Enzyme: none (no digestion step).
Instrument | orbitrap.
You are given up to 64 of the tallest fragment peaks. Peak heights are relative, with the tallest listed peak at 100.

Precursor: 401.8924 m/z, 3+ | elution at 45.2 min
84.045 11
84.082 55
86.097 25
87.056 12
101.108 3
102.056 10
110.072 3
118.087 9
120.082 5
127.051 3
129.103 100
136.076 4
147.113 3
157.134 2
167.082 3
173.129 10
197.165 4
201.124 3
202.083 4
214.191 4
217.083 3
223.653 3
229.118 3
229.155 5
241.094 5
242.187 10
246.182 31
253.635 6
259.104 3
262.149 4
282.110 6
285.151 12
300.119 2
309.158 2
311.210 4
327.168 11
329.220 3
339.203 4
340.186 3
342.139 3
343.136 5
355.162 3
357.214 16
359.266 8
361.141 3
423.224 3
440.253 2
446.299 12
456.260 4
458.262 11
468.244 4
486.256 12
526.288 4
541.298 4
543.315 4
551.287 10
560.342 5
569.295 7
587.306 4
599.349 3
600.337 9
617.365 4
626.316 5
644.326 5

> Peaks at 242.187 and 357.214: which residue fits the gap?
The gap equals 115.027 and corresponds to aspartate (D), which has a residue mass of 115.027.

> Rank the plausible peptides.
#1 KLDETGNSLKV | confident

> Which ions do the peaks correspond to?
{"84.045": "immonium E-18", "84.082": "immonium K-17", "86.097": "immonium L/I", "87.056": "immonium N", "101.108": "a1", "102.056": "immonium E", "118.087": "y1", "214.191": "a2", "223.653": "y4^2+", "229.155": "y2-17", "241.094": "int GNS-18", "242.187": "b2", "246.182": "y2", "259.104": "int GNS", "285.151": "b5-18^2+", "329.220": "a3", "339.203": "b3-18", "340.186": "b3-17", "357.214": "b3", "359.266": "y3", "446.299": "y4", "458.262": "a4", "468.244": "b4-18", "486.256": "b4", "543.315": "y5-17", "560.342": "y5", "569.295": "b5-18", "587.306": "b5", "599.349": "y6-18", "600.337": "y6-17", "617.365": "y6", "626.316": "b6-18", "644.326": "b6"}